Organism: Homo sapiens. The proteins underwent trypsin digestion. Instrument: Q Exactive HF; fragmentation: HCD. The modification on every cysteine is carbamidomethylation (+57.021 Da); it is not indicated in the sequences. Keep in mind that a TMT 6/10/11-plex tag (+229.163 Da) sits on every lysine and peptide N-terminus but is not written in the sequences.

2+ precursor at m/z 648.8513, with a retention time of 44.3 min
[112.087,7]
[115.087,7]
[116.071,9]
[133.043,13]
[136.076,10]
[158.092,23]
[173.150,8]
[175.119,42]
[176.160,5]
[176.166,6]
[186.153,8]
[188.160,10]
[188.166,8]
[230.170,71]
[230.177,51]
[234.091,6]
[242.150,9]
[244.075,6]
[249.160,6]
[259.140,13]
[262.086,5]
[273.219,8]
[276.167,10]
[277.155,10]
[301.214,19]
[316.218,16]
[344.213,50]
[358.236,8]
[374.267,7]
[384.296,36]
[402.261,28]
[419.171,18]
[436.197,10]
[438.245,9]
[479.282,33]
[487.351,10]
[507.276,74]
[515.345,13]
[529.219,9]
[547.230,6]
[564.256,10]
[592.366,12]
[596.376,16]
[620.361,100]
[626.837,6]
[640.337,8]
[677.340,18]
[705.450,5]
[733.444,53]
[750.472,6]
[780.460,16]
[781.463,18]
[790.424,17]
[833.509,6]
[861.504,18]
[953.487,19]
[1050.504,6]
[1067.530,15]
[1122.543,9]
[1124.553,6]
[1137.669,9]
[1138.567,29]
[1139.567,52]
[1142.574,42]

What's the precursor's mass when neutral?
The calculation (m/z − 1.00728) × 2 returns 1295.688 Da.

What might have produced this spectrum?
1. NYLLQCTR [0.99]

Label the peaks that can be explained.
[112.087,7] immonium R-NH3
[115.087,7] none
[116.071,9] none
[133.043,13] immonium C(cam)
[136.076,10] immonium Y
[158.092,23] y1-NH3
[173.150,8] none
[175.119,42] y1
[176.160,5] none
[176.166,6] none
[186.153,8] none
[188.160,10] none
[188.166,8] none
[230.170,71] cleaved tag
[230.177,51] none
[234.091,6] internal CT-CO
[242.150,9] internal LQ
[244.075,6] internal CT-H2O
[249.160,6] internal YL-CO
[259.140,13] y2-NH3
[262.086,5] internal CT
[273.219,8] none
[276.167,10] y2
[277.155,10] internal YL
[301.214,19] none
[316.218,16] a1
[344.213,50] b1
[358.236,8] none
[374.267,7] none
[384.296,36] none
[402.261,28] none
[419.171,18] y3-NH3
[436.197,10] y3
[438.245,9] none
[479.282,33] a2
[487.351,10] none
[507.276,74] b2
[515.345,13] none
[529.219,9] none
[547.230,6] y4-NH3
[564.256,10] y4
[592.366,12] a3
[596.376,16] none
[620.361,100] b3
[626.837,6] none
[640.337,8] precursor-NH3 2+
[677.340,18] y5
[705.450,5] a4
[733.444,53] b4
[750.472,6] none
[780.460,16] none
[781.463,18] none
[790.424,17] y6
[833.509,6] a5
[861.504,18] b5
[953.487,19] y7
[1050.504,6] none
[1067.530,15] none
[1122.543,9] none
[1124.553,6] none
[1137.669,9] none
[1138.567,29] none
[1139.567,52] none
[1142.574,42] none